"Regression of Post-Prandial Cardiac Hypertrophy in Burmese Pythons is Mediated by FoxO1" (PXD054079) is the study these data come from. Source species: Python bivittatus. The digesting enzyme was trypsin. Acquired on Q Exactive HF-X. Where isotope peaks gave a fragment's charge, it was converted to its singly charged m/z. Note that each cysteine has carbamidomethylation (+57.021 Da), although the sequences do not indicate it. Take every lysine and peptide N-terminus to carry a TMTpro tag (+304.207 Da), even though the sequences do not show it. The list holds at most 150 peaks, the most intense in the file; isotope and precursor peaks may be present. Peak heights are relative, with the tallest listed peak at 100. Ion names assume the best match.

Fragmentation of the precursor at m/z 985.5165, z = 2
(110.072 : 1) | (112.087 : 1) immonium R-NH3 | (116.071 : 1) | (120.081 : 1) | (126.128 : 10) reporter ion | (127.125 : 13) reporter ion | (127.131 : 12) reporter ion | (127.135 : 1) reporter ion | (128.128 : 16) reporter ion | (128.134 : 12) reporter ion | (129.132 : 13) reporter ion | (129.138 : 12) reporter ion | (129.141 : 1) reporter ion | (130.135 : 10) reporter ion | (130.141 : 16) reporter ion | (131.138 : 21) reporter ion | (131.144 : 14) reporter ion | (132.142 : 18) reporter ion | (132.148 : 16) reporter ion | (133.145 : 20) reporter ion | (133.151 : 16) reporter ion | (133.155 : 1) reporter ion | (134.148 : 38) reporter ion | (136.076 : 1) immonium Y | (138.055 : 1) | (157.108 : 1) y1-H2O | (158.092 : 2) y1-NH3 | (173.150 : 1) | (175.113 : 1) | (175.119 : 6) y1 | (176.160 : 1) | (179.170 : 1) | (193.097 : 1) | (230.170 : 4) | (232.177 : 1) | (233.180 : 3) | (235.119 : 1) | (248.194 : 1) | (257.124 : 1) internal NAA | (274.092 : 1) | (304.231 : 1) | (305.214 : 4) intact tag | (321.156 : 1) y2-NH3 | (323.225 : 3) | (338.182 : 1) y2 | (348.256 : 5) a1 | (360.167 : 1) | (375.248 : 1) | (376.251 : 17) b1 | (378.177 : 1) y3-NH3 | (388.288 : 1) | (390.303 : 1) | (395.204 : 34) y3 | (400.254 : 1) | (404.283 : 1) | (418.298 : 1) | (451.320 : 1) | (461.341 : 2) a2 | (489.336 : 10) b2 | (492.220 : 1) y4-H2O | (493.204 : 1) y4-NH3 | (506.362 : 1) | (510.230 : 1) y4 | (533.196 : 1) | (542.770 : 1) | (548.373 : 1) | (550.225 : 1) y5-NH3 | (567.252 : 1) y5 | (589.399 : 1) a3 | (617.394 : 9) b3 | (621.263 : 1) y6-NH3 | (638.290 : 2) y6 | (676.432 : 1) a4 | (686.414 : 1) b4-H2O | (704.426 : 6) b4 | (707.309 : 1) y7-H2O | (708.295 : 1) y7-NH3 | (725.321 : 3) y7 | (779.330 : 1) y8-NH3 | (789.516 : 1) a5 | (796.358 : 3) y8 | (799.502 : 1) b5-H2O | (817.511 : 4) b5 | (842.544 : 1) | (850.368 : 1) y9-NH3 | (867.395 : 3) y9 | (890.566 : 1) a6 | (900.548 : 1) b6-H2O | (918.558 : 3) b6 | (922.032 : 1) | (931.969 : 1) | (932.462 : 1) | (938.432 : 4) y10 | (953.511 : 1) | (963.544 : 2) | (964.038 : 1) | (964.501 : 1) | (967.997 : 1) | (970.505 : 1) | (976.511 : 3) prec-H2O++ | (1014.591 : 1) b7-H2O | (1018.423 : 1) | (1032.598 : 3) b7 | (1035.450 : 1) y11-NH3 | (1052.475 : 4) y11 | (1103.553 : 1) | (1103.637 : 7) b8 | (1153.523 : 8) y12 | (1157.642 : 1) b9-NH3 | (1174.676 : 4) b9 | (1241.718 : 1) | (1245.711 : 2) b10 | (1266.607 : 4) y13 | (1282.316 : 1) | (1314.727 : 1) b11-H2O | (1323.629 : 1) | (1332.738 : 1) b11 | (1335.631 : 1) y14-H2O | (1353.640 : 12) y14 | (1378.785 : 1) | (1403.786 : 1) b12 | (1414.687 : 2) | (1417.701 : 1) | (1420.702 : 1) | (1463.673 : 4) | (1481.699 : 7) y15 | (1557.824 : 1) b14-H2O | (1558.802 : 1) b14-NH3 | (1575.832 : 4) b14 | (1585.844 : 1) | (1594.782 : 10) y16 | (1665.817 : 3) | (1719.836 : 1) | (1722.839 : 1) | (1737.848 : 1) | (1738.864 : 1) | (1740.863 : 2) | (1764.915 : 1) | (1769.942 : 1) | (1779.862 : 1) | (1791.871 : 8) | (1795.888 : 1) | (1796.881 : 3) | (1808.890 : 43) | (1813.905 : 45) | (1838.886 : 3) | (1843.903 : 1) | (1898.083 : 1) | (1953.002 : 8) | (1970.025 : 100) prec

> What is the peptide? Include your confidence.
{"ALQSLTNAAASAGDGYR": "99%"}

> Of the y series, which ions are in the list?
y1, y2, y3, y4, y5, y6, y7, y8, y9, y10, y11, y12, y13, y14, y15 and y16.